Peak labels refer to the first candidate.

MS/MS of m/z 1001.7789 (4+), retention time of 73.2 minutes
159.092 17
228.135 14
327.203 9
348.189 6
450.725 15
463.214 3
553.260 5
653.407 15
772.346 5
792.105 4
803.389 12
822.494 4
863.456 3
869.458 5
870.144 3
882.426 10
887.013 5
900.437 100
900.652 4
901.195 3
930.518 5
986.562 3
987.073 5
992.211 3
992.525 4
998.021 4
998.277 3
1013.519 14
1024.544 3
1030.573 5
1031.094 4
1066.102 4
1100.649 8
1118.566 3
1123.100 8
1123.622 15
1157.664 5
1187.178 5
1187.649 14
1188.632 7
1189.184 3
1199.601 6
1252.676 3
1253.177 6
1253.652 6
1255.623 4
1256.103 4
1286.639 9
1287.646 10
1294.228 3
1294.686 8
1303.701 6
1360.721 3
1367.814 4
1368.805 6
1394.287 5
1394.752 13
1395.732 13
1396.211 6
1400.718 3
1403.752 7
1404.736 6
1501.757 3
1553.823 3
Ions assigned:
348.189,y4
463.214,y5 +D
803.389,y8 +PKD
900.437,y9 +P
450.725,y9++
1013.519,y10 +L
1199.601,y11 +W
1286.639,y12 +S
228.135,b2 +LN
327.203,b3 +V
653.407,b6 +LGR
1100.649,b11
1157.664,b12 +G
1367.814,b14 +PI
986.562,b19++
1123.100,b22++ +SAD
1252.676,b24++ +QM
882.426,y9-H2O
1294.686,b25-NH3++
1394.752,b27-NH3++
553.260,internal-PPKDD
159.092,imm W
1253.177,b24++ 13C
1287.646,y12 13C
1368.805,b14 13C
Assignment: LNVLGRPGPPVGPIKFESISADQMTLSWLPPKDDGGSK
Reliability: 90%
Mods: none
Formula: C180H287N47O54S
Monoisotopic mass: 4003.0877 Da
Precursor mass error: -0.3 ppm
From protein: Titin (Ttn, A2ASS6)
Location: 18000-18037
Species: Mus musculus
Precursor neutral mass: 4003.086 Da
Residues whose order the peaks leave open: L1-N2, L4-R6, P7-V11, P13-I14, K15-I19, S20-D22, Q23-M24, T25-L26, P31-D33, G35-K38

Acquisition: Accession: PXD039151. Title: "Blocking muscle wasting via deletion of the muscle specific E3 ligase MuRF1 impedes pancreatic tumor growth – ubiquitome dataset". Organism(s): Mus musculus. The sample: material: tibialis anterior muscle (pooled); extract: diGly (K-ε-GG) ubiquitin remnant peptide enrichment. Proteins were subjected to digestion with trypsin. The fragmentation method was HCD, and the measurements were made on Orbitrap Fusion Lumos.